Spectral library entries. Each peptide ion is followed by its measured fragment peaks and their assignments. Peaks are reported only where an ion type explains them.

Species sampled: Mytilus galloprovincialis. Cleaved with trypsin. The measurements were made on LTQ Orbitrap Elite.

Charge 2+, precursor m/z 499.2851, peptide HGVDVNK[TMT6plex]
110.071=100 immonium H
167.093=18 a2
195.088=57 b2
230.170=65 tag ion
272.124=6 int(GVD)
276.147=16 b3-H2O
294.156=7 b3
376.276=18 y1
409.184=10 b4
473.290=3 y2-NH3
490.318=18 y2
589.388=16 y3
704.415=17 y4
803.481=6 y5
860.506=22 y6
Confidence: 99%

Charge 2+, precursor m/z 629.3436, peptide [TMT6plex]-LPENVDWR
102.055=3 immonium E
112.087=3 immonium R-NH3
158.092=11 y1-NH3
175.119=42 y1
230.170=100 tag ion
315.259=33 a1
341.145=16 int(PEN)
343.254=36 b1
344.171=11 y2-NH3
361.198=71 y2
440.213=4 int(PENV)
555.240=8 int(PENVD)
569.348=7 b3
683.392=11 b4
689.336=4 y5
897.487=5 b6
898.401=3 y7-NH3
Confidence: 98%

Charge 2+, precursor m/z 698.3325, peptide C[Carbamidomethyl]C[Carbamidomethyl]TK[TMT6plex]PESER
133.043=19 a1
157.109=8 y1-H2O
158.092=9 y1-NH3
175.119=68 y1
230.170=100 tag ion
304.162=9 y2
321.068=33 b2
374.167=17 y3-NH3
391.193=34 y3
404.106=19 b3-H2O
422.116=29 b3
600.261=23 y5-NH3
617.288=50 y5
751.377=21 a4
779.371=16 b4
Confidence: 99%

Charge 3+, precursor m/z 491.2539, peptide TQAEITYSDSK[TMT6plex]
102.055=5 immonium E
136.076=100 immonium Y
230.113=35 b2
230.170=36 tag ion
283.139=3 b3-H2O
284.124=6 b3-NH3
301.150=17 b3
314.171=7 int(AEI)
329.146=5 int(QAE)
376.276=50 y1
402.200=4 a4
413.168=4 b4-NH3
430.194=10 b4
463.307=16 y2
560.324=12 y3-H2O
578.336=16 y3
647.357=11 y4-H2O
665.367=27 y4
828.427=4 y5
Confidence: 99%